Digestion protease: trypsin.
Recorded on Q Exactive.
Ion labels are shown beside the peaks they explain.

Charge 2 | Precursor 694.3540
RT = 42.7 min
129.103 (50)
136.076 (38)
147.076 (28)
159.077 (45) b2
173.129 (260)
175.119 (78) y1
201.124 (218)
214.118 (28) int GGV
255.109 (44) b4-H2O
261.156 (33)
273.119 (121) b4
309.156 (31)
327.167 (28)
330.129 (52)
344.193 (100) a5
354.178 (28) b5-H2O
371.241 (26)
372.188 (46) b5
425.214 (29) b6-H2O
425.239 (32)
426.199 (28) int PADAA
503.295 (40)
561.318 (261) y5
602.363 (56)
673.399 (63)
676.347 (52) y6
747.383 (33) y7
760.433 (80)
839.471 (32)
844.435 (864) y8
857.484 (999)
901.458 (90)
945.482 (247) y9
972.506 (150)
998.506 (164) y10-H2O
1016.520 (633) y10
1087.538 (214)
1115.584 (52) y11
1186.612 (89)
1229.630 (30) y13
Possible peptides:
1. SAGGVATPADAALMR (99%)
Modified residues: none
Elemental formula: C57H98N18O20S
Monoisotopic mass: 1386.6925 Da
Precursor mass error: +0.6 ppm
Backbone bonds with an ion: 9 of 14
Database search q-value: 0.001
Source protein: Pyridoxal 5'-phosphate synthase subunit PdxS (pdxS, A0A0B7GZH6)
Protein positions: 205-219
Neutral mass: 1386.693 Da
Peptide ends: one end was not made by the enzyme
Order not shown by the fragments: S1-A2, A11-M14